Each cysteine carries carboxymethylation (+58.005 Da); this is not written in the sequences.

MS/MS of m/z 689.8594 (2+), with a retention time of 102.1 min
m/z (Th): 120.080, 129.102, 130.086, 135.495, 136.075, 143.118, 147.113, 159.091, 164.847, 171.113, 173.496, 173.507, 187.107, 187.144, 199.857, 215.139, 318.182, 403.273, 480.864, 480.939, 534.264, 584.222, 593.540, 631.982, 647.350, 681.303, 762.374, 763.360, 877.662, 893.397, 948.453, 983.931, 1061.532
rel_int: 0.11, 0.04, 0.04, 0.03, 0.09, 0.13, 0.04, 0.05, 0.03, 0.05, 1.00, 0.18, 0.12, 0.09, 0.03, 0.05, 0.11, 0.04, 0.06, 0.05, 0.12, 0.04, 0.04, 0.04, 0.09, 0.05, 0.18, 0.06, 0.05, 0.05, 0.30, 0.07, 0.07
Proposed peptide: VAFLWDLGSGSAR
Chance of being right: 0.99
PTMs: none | Chemical formula: C63H95N17O18 | Calculated mass: 1377.7041 Da | Precursor mass error: +0.1 ppm | Intensity explained: 35% | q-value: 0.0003
Fragment ions: 120.080 (imm F) | 143.118 (a2) | 159.091 (imm W) | 171.113 (b2) | 318.182 (b3) | 534.264 (y6) | 647.350 (y7) | 762.374 (y8) | 948.453 (y9) | 1061.532 (y10)

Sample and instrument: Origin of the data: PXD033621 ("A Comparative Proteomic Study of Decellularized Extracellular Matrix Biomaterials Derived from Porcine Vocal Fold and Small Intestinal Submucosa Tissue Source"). organism=Sus scrofa. Sample details: material: vocal fold; treatment: decellularized. Protease: trypsin. Instrument for these spectra: Orbitrap Fusion.